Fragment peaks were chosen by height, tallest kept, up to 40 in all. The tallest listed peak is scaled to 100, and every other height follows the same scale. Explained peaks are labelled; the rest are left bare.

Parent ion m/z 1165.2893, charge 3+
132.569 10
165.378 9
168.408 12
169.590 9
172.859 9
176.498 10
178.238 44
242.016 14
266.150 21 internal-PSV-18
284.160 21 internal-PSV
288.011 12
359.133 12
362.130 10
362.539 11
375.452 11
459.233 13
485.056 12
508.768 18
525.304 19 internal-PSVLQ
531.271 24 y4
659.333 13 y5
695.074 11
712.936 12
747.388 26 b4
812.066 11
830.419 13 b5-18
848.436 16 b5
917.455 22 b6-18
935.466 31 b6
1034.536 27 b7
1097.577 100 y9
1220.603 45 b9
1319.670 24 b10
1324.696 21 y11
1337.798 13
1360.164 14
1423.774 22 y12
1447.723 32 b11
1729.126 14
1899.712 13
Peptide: [TMT6plex]-ETWTTSVGEVQPSVLQVVNLPLVEQPVC[Carbamidomethyl]R
Posterior probability: 90%
Mods: a TMT 6/10/11-plex tag on the N-terminus and carbamidomethylation on C28
Precursor error: -0.8 ppm
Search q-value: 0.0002
Protein: Prothrombin (F2, A0ABI7XSQ2)
Protein positions: 509-537
Measured neutral mass: 3492.846 Da

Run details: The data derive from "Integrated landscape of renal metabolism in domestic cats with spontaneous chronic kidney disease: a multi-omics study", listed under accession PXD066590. organism=Felis catus. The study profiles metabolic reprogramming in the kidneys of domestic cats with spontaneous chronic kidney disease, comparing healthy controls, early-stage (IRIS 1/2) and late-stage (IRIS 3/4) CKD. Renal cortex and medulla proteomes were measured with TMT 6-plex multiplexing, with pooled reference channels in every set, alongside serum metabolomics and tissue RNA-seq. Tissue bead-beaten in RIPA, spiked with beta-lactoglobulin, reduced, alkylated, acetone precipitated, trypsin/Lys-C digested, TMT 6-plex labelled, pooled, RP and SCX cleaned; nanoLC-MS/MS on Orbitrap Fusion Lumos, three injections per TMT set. The enzyme used for digestion was trypsin. Acquisition instrument: Orbitrap Fusion Lumos.